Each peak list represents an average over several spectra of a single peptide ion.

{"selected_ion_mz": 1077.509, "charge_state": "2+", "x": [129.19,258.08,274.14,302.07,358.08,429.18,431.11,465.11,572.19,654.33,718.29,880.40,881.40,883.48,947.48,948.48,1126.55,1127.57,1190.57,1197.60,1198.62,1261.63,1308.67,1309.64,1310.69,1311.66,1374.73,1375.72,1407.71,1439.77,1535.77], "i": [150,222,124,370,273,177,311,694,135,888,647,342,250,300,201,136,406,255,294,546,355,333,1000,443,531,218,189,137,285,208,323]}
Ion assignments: 718.29 (y5), 947.48 (y7 +TK), 1190.57 (y9 +NE), 1261.63 (y10 +A), 1374.73 (y11 +L), 465.11 (b3 +YWD), 1308.67 (b10), 948.48 (y7 isotope), 1309.64 (b10 isotope), 1375.72 (y11 isotope)
Top candidate: YWDWELANETKPIWM[+15.9949]R (leaning, 80%) or YWDWELANETKPIW[+15.9949]MR (doubtful, 10%)
The peaks do not settle the modification site.

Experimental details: organism=Zea mays. Fragmentation was done with HCD. Fragment tolerance: 0.5 m/z.